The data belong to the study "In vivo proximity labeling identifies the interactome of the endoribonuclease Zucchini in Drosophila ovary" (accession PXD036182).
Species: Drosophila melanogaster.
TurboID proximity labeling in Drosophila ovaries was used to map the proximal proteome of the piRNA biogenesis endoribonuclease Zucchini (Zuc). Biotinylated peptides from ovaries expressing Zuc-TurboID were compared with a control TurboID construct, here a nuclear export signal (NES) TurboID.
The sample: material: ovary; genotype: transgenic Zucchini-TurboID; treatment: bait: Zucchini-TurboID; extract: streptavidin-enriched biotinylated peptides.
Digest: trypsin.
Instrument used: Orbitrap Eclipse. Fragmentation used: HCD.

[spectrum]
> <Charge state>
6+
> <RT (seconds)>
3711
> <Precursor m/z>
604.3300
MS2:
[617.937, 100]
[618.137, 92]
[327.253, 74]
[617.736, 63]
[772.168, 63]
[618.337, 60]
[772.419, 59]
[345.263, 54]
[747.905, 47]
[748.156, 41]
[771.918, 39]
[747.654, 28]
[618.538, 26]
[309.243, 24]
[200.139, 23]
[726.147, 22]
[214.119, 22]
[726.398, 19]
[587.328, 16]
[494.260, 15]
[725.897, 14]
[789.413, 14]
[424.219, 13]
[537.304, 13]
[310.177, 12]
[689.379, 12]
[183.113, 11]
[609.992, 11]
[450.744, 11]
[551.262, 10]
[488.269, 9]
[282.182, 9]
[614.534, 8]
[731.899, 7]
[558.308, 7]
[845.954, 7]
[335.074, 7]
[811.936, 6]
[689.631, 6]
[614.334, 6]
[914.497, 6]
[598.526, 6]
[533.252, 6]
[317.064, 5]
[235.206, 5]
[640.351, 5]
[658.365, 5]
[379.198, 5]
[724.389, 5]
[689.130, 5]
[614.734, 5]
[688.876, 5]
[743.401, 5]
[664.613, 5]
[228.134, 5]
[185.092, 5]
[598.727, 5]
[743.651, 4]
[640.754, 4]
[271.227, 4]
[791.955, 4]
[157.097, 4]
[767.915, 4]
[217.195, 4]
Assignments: y9++ (450.744); y10++ (494.260); y11++ (558.308); y13++ (658.365); y14++ (731.899); y14+++ (488.269); y15++ (789.413); y16++ (845.954); y17+++ (609.992); y20+++ (724.389); b3+ (310.177); b4+ (424.219); b5+ (537.304); a2+ (183.113); a3+ (282.182)
Sequence: [-17.0265]-QVVNIPSFVVRLDSQKHIDFSLKSPFGGGRPGR - fairly high, 90%
Modified residues: cyclisation to pyroglutamate on the N-terminus | Elemental formula: C164H258N48O45 | Share of listed intensity explained: 12% | Cleavages seen: 12 of 32 | Species: Drosophila melanogaster | Measured neutral mass: 3619.936 Da | Order taken from the database: Q1-V3, P6-D13, S14-K16, S21-L22, P25-R33